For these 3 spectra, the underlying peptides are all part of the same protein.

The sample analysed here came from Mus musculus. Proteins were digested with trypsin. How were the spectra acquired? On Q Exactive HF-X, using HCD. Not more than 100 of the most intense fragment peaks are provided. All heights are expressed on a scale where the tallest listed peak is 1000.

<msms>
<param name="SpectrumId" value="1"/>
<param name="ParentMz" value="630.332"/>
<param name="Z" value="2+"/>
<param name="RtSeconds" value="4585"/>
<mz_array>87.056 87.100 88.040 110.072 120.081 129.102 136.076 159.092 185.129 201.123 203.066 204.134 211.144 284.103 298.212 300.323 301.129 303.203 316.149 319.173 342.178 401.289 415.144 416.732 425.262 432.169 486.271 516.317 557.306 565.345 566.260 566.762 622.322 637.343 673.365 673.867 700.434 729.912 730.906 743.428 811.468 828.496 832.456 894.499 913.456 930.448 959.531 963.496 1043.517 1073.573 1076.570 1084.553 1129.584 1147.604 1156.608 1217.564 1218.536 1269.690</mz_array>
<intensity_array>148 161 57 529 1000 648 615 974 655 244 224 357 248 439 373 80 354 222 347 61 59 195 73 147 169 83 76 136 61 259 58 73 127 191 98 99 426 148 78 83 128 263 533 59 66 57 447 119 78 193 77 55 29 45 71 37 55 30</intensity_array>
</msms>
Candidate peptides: {"WNMQALDIIR": "secure, 99%"}
Peak labels: 87.06 (imm N); 88.04 (imm D); 159.09 (imm W); 284.10 (b(2)-NH3); 301.13 (b(2)); 401.29 (y(3)); 415.14 (b(3)-NH3); 432.17 (b(3)); 516.32 (y(4)); 700.43 (y(6)); 811.47 (y(7)-NH3); 828.50 (y(7)); 959.53 (y(8)); 1073.57 (y(9))

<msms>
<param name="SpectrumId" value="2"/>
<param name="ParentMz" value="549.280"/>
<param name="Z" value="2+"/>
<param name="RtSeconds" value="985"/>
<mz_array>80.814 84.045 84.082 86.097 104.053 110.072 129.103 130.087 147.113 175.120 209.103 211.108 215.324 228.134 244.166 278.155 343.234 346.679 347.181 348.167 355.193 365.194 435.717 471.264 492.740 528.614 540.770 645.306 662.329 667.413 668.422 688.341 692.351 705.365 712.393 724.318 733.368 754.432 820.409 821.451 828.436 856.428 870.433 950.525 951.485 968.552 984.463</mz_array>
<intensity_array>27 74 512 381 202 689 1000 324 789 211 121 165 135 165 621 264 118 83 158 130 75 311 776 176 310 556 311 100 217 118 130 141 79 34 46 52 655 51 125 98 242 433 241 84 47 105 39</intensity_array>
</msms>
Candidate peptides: {"LNHAQQQMK": "secure, 99%"}
Peak labels: 84.05 (imm Q-NH3); 84.08 (imm K-NH3); 86.10 (imm L/I); 104.05 (imm M); 110.07 (imm H); 129.10 (y(1)-H2O); 130.09 (y(1)-NH3); 147.11 (y(1)); 209.10 (internal HA); 211.11 (b(2)-NH3); 228.13 (b(2)); 278.16 (y(2)); 346.68 (b(6)²⁺); 347.18 (b(3)-H2O); 348.17 (b(3)-NH3); 365.19 (b(3)); 435.72 (y(7)²⁺); 492.74 (y(8)²⁺); 540.77 (precursor-NH3²⁺); 645.31 (y(5)-NH3); 662.33 (y(5)); 692.35 (b(6)); 733.37 (y(6)); 820.41 (b(7)); 870.43 (y(7)); 984.46 (y(8))

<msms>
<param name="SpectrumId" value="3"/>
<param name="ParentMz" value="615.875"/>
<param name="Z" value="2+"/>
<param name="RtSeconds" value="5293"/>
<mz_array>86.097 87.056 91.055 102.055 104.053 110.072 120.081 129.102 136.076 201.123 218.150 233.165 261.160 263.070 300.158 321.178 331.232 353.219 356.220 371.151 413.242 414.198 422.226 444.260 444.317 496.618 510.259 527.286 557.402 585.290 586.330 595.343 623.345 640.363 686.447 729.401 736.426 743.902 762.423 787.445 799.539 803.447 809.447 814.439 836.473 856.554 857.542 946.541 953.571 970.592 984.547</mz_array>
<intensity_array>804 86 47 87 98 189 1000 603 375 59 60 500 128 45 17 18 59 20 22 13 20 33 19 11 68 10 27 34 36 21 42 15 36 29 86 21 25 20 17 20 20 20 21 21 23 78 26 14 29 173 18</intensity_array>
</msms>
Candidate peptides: {"FLNGLEILLAK": "secure, 99%"}
Peak labels: 86.10 (imm L/I); 87.06 (imm N); 102.06 (imm E); 120.08 (imm F); 129.10 (y(1)-H2O); 201.12 (y(2)-NH3); 218.15 (y(2)); 233.17 (a(2)); 261.16 (b(2)); 300.16 (internal GLE); 331.23 (y(3)); 356.22 (internal LEI); 413.24 (internal GLEI); 414.20 (internal NGLE); 444.32 (y(4)); 557.40 (y(5)); 686.45 (y(6)); 787.45 (b(7)); 799.54 (y(7)); 856.55 (y(8)); 953.57 (y(9)-NH3); 970.59 (y(9))

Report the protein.
Midasin (Mdn1, A2ANY6).